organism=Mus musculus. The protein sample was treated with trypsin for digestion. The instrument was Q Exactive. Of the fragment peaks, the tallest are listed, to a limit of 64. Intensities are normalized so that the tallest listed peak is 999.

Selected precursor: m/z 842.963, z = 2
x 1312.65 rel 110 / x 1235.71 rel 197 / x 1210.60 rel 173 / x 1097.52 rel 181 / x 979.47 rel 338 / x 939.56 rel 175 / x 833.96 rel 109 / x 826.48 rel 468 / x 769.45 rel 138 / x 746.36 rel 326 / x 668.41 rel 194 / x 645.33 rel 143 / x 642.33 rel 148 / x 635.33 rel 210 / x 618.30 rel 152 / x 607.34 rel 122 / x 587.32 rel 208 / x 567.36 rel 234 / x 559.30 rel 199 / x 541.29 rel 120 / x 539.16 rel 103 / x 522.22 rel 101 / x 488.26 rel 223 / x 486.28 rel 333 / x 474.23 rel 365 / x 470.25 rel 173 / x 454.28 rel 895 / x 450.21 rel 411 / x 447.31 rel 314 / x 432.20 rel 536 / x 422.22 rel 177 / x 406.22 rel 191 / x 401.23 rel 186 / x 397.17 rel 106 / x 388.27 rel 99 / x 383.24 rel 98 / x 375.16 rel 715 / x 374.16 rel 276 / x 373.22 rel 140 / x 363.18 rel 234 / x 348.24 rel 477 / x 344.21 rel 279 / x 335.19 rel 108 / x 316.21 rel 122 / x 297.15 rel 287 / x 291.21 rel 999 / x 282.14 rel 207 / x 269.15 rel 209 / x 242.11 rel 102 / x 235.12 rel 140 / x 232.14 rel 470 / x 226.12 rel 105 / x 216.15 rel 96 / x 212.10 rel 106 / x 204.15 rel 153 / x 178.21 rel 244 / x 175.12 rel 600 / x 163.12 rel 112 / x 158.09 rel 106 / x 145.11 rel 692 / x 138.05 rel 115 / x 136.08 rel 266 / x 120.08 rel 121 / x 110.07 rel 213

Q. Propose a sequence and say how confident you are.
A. (itraq4)-SMSPAQLGTTIYK(itraq4) (confidence 0.99)

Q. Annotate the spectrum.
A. [(291.21, "y(1)+"), (454.28, "y(2)+"), (567.36, "y(3)+"), (668.41, "y(4)+"), (769.45, "y(5)+"), (826.48, "y(6)+"), (939.56, "y(7)+"), (1235.71, "y(10)+"), (232.14, "b(1)+"), (363.18, "b(2)+"), (450.21, "b(3)+"), (618.30, "b(5)+"), (746.36, "b(6)+"), (432.20, "b(3)-H2O+"), (204.15, "a(1)+"), (335.19, "a(2)+"), (422.22, "a(3)+"), (833.96, "prec-H2O++"), (297.15, "PAQ internal"), (136.08, "imm. Y"), (145.11, "intact tag")]

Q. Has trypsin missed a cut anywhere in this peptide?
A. There are none.

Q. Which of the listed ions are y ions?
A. y1, y2, y3, y4, y5, y6, y7 and y10.

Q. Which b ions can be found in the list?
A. b1, b2, b3, b5 and b6.